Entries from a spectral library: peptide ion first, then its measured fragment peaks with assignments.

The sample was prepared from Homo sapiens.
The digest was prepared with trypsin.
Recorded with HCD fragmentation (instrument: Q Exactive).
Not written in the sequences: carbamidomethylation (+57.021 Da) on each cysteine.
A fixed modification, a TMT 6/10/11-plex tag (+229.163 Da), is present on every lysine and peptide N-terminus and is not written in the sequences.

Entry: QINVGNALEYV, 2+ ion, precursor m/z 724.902
120.08 9
136.08 99 imm Y
157.13 7 AL-CO internal
158.09 4 NA-CO internal
159.09 4
172.07 10 GN internal
173.15 4
175.12 9
185.13 5 AL internal
186.09 4 NA internal
215.14 6 LE-CO internal
230.17 36 whole tag
235.14 6
243.11 10 GNA internal
243.13 11 LE internal
247.11 12
248.18 15
264.12 5
265.12 15
270.67 4
271.14 7 NVG internal
281.15 26 y2
293.18 16
311.17 4
320.21 10
328.72 4
330.23 10 a1
342.72 21
345.20 5
358.23 46 b1
371.23 13
376.28 11
405.74 5
410.73 5
419.74 7
428.25 8
443.32 7 a2
454.76 4
455.26 6
463.77 89
471.31 37 b2
529.30 9
557.36 5 a3
578.83 6
585.36 100 b3
621.31 5
628.87 4
642.38 4
656.43 16 a4
684.42 47 b4
740.44 4
741.45 44 b5
827.49 10 a6
838.46 5 b6-NH3
849.42 10
855.49 73 b6
892.42 4
898.53 17 a7
909.50 6 b7-NH3
925.52 4
926.53 74 b7
1022.58 5 b8-NH3
1039.61 16 b8
1168.65 13 b9
Confidence in the match: firm, 99%

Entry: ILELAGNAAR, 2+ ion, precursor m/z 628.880
120.08 2
158.09 14 y1-NH3
172.07 3 GN internal
173.15 8
175.12 45 y1
176.16 3
186.15 4
188.16 7
198.09 2
229.13 8 y2-NH3
229.17 2
229.19 2
230.16 2
230.17 100 whole tag
230.18 2
243.11 6 AGN internal
243.13 8 LE internal
246.16 3 y2
248.18 14
269.12 2
289.16 6
300.17 6 y3-NH3
314.15 6 AGNA internal
315.26 38 a1
317.19 4 y3
343.25 45 b1
356.22 3 LEL internal
376.28 7
385.26 6
414.21 4 y4-NH3
428.34 2 a2
430.26 2
456.34 20 b2
471.23 3 y5-NH3
488.26 8 y5
506.31 4
557.39 9 a3
559.30 11 y6
584.38 2
585.38 50 b3
619.88 2 prec-H2O 2+
620.37 4 prec-NH3 2+
624.33 2
672.38 24 y7
680.45 2 b4-H2O
698.47 28 b4
769.50 18 b5
801.42 23 y8
826.52 21 b6
912.57 7 a7
914.51 55 y9
930.00 2
940.57 20 b7
1011.61 8 b8
1027.59 15
1081.60 3
1082.60 9
1083.62 2
1084.60 12
1090.00 2
1098.63 30
1100.63 30
1101.64 55
1267.42 2
Confidence in the match: firm, 99%